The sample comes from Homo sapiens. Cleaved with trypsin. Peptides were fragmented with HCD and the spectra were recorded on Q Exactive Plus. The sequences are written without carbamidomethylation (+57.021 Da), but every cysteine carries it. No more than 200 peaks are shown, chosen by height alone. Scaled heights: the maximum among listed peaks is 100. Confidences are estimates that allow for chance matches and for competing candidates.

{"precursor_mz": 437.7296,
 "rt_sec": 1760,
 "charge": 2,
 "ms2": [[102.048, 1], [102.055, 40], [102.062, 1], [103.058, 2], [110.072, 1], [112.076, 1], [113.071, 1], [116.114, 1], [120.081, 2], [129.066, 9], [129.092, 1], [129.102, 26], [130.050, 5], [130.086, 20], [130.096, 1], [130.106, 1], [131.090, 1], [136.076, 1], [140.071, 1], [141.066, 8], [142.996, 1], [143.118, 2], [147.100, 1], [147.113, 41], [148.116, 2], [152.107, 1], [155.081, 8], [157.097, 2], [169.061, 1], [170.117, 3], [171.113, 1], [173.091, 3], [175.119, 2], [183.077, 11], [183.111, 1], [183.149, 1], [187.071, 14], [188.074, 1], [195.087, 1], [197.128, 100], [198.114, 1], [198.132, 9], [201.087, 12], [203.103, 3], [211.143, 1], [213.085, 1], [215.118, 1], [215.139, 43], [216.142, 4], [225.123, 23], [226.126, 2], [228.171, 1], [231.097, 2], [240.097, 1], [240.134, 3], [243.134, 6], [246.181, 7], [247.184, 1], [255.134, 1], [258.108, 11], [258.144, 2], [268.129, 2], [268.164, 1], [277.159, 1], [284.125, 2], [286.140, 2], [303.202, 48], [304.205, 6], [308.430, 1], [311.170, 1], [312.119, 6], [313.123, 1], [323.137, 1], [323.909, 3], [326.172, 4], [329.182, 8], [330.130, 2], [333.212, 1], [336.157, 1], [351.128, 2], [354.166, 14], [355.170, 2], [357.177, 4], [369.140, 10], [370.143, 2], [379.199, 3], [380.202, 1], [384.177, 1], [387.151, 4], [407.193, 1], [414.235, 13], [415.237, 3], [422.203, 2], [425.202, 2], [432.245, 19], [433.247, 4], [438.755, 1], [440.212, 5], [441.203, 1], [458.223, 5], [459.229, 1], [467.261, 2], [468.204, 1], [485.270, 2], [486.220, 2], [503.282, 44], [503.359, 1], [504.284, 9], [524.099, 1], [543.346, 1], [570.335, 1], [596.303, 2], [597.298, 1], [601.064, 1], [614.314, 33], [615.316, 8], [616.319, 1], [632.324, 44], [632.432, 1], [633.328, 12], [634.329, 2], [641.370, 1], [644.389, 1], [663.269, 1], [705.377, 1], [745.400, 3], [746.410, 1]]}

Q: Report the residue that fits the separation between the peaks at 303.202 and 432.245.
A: The spacing comes out at 129.043. That corresponds to glutamate (E), residue mass 129.043.

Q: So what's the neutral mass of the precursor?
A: 873.445 Da; that is (m/z − 1.00728) times 2.

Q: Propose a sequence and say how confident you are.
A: ELEAEGVK
Posterior probability: 0.99

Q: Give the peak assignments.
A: y1 +K at 147.113, y2 +V at 246.181, y3 +G at 303.202, y4 +E at 432.245, y5 +A at 503.282, y6 +E at 632.324, b2 +EL at 243.134, y1-H2O at 129.102, y1-NH3 at 130.086, y2-H2O at 228.171, y4-H2O at 414.235, y5-H2O at 485.270, y6-H2O at 614.314, b2-H2O at 225.123, b3-H2O at 354.166, b4-H2O at 425.202, a1 at 102.055, a2 at 215.139, internal GV at 157.097, internal EG-H2O at 169.061, internal EA-CO at 173.091, internal EA-H2O at 183.077, internal EG at 187.071, internal EA at 201.087, internal AEG-H2O at 240.097, internal AEG at 258.108, internal EGV-H2O at 268.129, internal EGV at 286.140, internal EAE-H2O at 312.119, internal EAE at 330.130, internal AEGV at 357.177, internal EAEG at 387.151, a1 isotope at 103.058, y1-NH3 isotope at 131.090, y1 isotope at 148.116, internal EG isotope at 188.074, a2 isotope at 216.142, b2-H2O isotope at 226.126, y2 isotope at 247.184, y3 isotope at 304.205, internal EAE-H2O isotope at 313.123, b3-H2O isotope at 355.170, y4-H2O isotope at 415.237, y4 isotope at 433.247, y5 isotope at 504.284, y6-H2O isotope at 615.316, y6-H2O 2nd isotope at 616.319, y6 isotope at 633.328, y6 2nd isotope at 634.329